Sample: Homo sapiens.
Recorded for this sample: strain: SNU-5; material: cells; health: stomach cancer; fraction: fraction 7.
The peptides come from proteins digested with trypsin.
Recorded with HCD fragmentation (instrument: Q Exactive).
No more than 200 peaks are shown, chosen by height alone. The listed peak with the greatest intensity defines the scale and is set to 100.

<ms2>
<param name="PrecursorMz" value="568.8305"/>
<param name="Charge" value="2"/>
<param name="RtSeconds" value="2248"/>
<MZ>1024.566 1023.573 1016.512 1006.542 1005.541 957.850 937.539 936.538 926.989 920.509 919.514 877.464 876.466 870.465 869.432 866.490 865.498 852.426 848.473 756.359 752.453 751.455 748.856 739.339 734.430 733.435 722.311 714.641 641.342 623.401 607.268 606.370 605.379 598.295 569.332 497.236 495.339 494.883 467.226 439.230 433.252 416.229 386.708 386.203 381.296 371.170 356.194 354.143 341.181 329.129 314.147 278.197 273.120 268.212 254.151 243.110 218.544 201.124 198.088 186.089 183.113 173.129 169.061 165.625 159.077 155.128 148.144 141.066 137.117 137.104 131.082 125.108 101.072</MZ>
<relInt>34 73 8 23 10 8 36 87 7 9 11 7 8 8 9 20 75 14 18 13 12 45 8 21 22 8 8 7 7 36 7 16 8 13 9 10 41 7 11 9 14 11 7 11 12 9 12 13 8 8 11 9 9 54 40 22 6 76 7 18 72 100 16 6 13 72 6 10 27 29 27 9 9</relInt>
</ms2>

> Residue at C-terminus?
Lysine [K].

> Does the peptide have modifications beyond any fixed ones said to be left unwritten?
Modified: yes (a heavy SILAC label on K10).

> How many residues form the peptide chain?
A total of 10 residues.

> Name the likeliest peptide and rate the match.
LSANQQNILK[+8.0142] [99%]

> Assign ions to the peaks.
155.128  y1
268.212  y2
381.296  y3
495.339  y4
623.401  y5
751.455  y6
865.498  y7
433.252  y7++
936.538  y8
1023.573  y9
201.124  b2
386.203  b4
756.359  b7
137.117  y1-H2O
606.370  y5-NH3
734.430  y6-NH3
848.473  y7-NH3
919.514  y8-NH3
1006.542  y9-NH3
183.113  b2-H2O
254.151  b3-H2O
497.236  b5-NH3
739.339  b7-NH3
852.426  b8-NH3
173.129  a2
131.082  internal-SA-CO
141.066  internal-SA-H2O
159.077  internal-SA
186.089  internal-AN
243.110  internal-NQ
273.120  internal-SAN
314.147  internal-ANQ
356.194  internal-QNI
371.170  internal-NQQ
101.072  immonium Q
752.453  y6 isotope
937.539  y8 isotope

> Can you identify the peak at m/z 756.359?
m/z 756.359 = b7; the first 7 residues (LSANQQN), charge 1+.

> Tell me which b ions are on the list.
b2, b4 and b7.